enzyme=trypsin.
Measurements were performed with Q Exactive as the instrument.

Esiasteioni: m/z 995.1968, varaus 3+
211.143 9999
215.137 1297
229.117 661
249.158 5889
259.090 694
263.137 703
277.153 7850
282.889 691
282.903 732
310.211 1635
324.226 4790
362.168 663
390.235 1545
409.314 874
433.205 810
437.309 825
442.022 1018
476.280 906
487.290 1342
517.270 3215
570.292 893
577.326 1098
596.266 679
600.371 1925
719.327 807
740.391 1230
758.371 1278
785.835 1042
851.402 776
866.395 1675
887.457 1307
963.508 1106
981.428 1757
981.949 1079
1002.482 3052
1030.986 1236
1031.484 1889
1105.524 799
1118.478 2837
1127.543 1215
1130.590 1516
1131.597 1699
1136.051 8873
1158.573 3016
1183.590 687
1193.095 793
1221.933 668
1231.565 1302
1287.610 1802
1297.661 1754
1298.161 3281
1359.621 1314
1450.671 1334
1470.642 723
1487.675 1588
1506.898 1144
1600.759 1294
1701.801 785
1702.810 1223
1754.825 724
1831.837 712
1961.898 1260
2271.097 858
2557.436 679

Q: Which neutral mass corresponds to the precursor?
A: Mass (neutral) 2982.569 Da, computed as (m/z − 1.00728) × 3.

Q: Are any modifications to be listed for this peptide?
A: Modifications to report: none.

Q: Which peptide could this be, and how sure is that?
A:
#1 LYLPLIPIVMETLQQLHDFSDSSPAR, highly likely, 90%

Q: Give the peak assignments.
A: internal LP = 211.143, y20++ = 1136.051, b2 = 277.153, a2 = 249.158, internal LPL = 324.226, y23++ isotope = 1298.161, y5 = 517.270, y10 = 1118.478, b5 = 600.371, y18++ isotope = 1031.484, y9 = 981.428, y23++ = 1297.661, y8 = 866.395, internal PIV = 310.211, y13 = 1487.675, b3 = 390.235, b4 = 487.290, y12 = 1359.621, y11 = 1231.565, y14 = 1600.759, y17 = 1961.898, y18++ = 1030.986, y15 isotope = 1702.810, y20-NH3++ = 1127.543, internal PIVME = 570.292, y20 = 2271.097, internal LPLI = 437.309, y7 = 719.327, y15 = 1701.801, y15++ = 851.402, y13-NH3 = 1470.642, y21-H2O++ = 1183.590
Likely co-fragmented peptide: TLSSSTQASIEIDSLYEGVDFYTSITR, charge 3, m/z 995.15; its peaks: b2 = 215.137, y4 = 476.280, y5 = 577.326, y6 = 740.391, y7 = 887.457, y8 = 1002.482, b11 = 1105.524, y10 = 1158.573, y11 = 1287.610, y12 = 1450.671